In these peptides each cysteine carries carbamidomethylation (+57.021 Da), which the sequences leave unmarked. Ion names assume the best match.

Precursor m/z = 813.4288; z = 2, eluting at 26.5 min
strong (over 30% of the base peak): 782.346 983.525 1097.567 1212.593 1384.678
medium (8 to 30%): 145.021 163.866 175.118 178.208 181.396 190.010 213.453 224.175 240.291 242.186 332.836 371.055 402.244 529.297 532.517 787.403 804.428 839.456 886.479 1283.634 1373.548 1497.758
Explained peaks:
mz,ion
175.118,y1
402.244,y3
787.403,y6
886.479,y7
983.525,y8
1097.567,y9
1212.593,y10
1283.634,y11
1384.678,y12
1497.758,y13
242.186,b2
529.297,b5
839.456,b8
224.175,b2-H2O
804.428,prec-H2O^2
Peptide call: KLTADNPVQQENLR
Est. probability: 99%
PTMs: none
Bonds covered: 10 of 13
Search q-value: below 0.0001
Organism: Flavobacterium johnsoniae
Residues whose order the peaks leave open: Q9-E11, N12-L13

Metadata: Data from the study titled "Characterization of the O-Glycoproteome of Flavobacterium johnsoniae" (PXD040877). The sample was obtained from Flavobacterium johnsoniae UW101. The protease used was trypsin. Note that the instrument was Orbitrap Fusion Lumos.